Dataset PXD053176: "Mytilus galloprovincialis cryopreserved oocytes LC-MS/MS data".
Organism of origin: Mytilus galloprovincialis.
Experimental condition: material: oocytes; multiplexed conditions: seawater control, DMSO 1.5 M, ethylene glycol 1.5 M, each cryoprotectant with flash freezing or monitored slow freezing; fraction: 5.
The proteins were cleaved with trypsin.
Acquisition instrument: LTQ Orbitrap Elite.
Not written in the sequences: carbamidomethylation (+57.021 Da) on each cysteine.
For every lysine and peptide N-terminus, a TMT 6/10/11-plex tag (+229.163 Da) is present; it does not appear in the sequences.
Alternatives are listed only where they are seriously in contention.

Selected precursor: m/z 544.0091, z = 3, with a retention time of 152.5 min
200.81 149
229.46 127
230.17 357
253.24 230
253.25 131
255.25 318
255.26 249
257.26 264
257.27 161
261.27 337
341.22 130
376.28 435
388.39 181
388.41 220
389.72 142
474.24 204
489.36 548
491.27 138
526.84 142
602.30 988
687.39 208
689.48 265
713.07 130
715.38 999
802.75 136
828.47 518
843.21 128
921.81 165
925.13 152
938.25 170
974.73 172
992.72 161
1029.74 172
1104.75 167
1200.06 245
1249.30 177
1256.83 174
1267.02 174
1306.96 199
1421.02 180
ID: DEQLLITVIK
P(correct): 99%
Runners-up: -
Chemical formula: C69[13C]8H134N14[15N]2O21; Precursor error: -3.9 ppm; Share of listed intensity explained: 45%; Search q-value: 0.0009; Protein match: Translation initiation factor 5A (MGAL_10B070807, A0A8B6BUC5); Protein positions: 133-142; Organism: Mytilus galloprovincialis; Order taken from the database: D1-E2, T7-V8
Fragment assignments: 376.28 [y1], 489.36 [y2], 689.48 [y4], 474.24 [b2], 602.30 [b3], 715.38 [b4], 828.47 [b5], 687.39 [a4], 230.17 [whole tag]